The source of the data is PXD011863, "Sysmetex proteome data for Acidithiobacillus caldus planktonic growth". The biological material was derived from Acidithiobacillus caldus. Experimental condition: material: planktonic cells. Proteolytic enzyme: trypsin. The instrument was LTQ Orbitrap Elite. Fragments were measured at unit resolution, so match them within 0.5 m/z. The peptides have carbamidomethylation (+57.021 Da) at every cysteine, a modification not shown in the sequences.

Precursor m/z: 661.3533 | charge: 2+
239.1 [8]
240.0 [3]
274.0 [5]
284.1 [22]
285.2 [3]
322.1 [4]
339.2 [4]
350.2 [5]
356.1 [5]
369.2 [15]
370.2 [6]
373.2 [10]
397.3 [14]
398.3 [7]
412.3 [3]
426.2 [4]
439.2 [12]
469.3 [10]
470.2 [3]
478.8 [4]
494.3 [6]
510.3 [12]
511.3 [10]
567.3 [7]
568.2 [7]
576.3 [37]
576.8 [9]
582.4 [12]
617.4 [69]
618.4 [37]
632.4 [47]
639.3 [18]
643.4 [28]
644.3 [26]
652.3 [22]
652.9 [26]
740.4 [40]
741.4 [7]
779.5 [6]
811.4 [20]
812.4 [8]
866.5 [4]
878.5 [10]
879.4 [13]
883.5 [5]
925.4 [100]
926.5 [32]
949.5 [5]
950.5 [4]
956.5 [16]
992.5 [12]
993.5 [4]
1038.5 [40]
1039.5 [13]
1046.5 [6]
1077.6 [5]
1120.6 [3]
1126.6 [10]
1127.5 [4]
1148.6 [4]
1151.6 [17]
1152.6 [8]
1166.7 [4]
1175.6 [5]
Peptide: VALINATEAYEK
Chance of being right: 99%
Molecular formula: C59H96N14O20
Monoisotopic mass: 1320.6925 Da
Precursor error: -0.4 ppm
Intensity explained: 52%
Backbone bonds with an ion: 10 of 11
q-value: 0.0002
Source protein: DUF4124 domain-containing protein (BAE27_04075, A0A1E7YPC8)
Species: Acidithiobacillus caldus
Neutral mass: 1320.692 Da
Order not shown by the fragments: V1-A2
Peak identities:
239.1 [8] = none
240.0 [3] = none
274.0 [5] = none
284.1 [22] = b3
285.2 [3] = none
322.1 [4] = none
339.2 [4] = none
350.2 [5] = none
356.1 [5] = none
369.2 [15] = a4
370.2 [6] = none
373.2 [10] = none
397.3 [14] = b4
398.3 [7] = none
412.3 [3] = none
426.2 [4] = none
439.2 [12] = y3
469.3 [10] = none
470.2 [3] = none
478.8 [4] = none
494.3 [6] = b5-NH3
510.3 [12] = y4
511.3 [10] = b5
567.3 [7] = none
568.2 [7] = none
576.3 [37] = y10²⁺
576.8 [9] = none
582.4 [12] = b6
617.4 [69] = none
618.4 [37] = none
632.4 [47] = none
639.3 [18] = y5
643.4 [28] = none
644.3 [26] = none
652.3 [22] = parent-H2O²⁺
652.9 [26] = none
740.4 [40] = y6
741.4 [7] = y6+i
779.5 [6] = none
811.4 [20] = y7
812.4 [8] = none
866.5 [4] = b9-NH3
878.5 [10] = none
879.4 [13] = none
883.5 [5] = b9
925.4 [100] = y8
926.5 [32] = y8+i
949.5 [5] = none
950.5 [4] = none
956.5 [16] = none
992.5 [12] = none
993.5 [4] = none
1038.5 [40] = y9
1039.5 [13] = y9+i
1046.5 [6] = b10
1077.6 [5] = none
1120.6 [3] = none
1126.6 [10] = none
1127.5 [4] = none
1148.6 [4] = none
1151.6 [17] = y10
1152.6 [8] = y10+i
1166.7 [4] = none
1175.6 [5] = b11